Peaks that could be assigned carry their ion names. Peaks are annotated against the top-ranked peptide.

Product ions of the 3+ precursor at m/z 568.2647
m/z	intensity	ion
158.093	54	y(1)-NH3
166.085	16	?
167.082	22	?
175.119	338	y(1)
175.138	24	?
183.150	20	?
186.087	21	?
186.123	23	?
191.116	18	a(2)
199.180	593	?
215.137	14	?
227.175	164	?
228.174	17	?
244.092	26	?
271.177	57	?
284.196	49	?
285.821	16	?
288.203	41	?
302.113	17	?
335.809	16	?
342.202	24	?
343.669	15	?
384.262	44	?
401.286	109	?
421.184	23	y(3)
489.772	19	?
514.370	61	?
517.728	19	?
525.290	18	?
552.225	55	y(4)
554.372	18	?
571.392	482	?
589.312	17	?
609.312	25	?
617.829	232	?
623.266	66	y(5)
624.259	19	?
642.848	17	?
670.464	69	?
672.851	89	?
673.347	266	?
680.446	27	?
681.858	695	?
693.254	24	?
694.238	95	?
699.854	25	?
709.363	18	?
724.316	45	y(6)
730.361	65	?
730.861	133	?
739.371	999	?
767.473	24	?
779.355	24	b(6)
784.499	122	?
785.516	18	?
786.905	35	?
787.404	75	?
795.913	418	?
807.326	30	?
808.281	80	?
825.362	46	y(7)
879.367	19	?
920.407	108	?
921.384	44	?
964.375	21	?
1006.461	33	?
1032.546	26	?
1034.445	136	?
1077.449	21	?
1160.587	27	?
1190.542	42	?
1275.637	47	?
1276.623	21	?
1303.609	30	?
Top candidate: AFKDWMVTTAMMDR (prob. 0.90)
PTMs: none
Calculated mass: 1701.7677 Da
Backbone bonds with an ion: 7 of 13
Protein's organism: Cupriavidus metallidurans
Observed mass: 1701.772 Da
Residues whose order the peaks leave open: A1-M6, M12-D13

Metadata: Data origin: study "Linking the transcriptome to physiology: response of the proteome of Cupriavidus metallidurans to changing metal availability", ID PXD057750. The specimen is from Cupriavidus metallidurans CH34. Experimental condition: medium: Tris-buffered mineral salt medium with sodium gluconate. Enzymatic digestion was performed using trypsin. How were the spectra acquired? On Orbitrap Exploris 480, using HCD.